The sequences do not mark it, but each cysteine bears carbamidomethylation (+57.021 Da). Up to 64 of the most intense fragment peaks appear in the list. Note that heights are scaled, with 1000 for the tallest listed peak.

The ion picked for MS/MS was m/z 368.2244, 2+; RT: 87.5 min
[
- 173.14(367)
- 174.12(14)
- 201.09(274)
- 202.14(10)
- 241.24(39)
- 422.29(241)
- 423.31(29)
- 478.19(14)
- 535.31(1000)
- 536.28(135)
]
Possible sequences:
1. SLLGAFK	65%
Identified fragments:
[
- 173.14(367) [a(2)]
- 174.12(14) [unknown]
- 201.09(274) [b(2)]
- 202.14(10) [unknown]
- 241.24(39) [unknown]
- 422.29(241) [y(4)]
- 423.31(29) [y(4) iso1]
- 478.19(14) [unknown]
- 535.31(1000) [y(5)]
- 536.28(135) [y(5) iso1]
]

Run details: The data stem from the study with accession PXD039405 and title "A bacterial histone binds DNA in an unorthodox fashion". Sample conditions: organism: Bdellovibrio bacteriovorus; material: cells; extract: sucrose gradient top fraction (soluble cytosolic proteins); method: LTQ Orbitrap Velos, CID, 120 min stepped gradient. Digestion protease: trypsin. The method of fragmentation was CID. Expect fragment mass errors of up to 0.5 m/z.